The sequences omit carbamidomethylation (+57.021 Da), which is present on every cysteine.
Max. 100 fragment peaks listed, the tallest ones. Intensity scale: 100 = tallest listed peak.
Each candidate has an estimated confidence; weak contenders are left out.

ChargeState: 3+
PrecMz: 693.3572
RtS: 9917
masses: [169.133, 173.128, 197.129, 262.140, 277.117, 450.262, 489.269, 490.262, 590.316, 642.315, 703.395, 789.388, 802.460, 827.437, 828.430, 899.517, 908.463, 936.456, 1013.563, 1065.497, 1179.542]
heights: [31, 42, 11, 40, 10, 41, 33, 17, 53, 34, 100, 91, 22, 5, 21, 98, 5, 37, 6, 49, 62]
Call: AIRDGEFFENPVLTGAVDK
Chance of being right: 99%
Alternative assignments: nothing close
PTMs: none; Chemical formula: C93H144N24O30; Share of listed intensity explained: 90%; Backbone bonds with an ion: 10 of 18; Source protein: 2,3-bisphosphoglycerate-independent phosphoglycerate mutase (gpmI, Q88CX4); Residues: 87-105; Observed mass: 2077.050 Da; Residues whose order the peaks leave open: A1-E6, G15-V17, D18-K19
Interpreted peaks: 169.133 = internal PV-CO, 197.129 = internal PV, 262.140 = y2, 277.117 = internal EF, 450.262 = y9 2+, 489.269 = y5, 590.316 = y6, 642.315 = b6, 703.395 = y7, 789.388 = b7, 802.460 = y8, 899.517 = y9, 908.463 = a8, 936.456 = b8, 1013.563 = y10, 1065.497 = b9, 1179.542 = b10

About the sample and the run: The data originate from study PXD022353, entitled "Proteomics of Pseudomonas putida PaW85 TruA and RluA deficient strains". The origin of the sample is Pseudomonas putida KT2440. Digestion protease: trypsin. Measured on LTQ Orbitrap XL.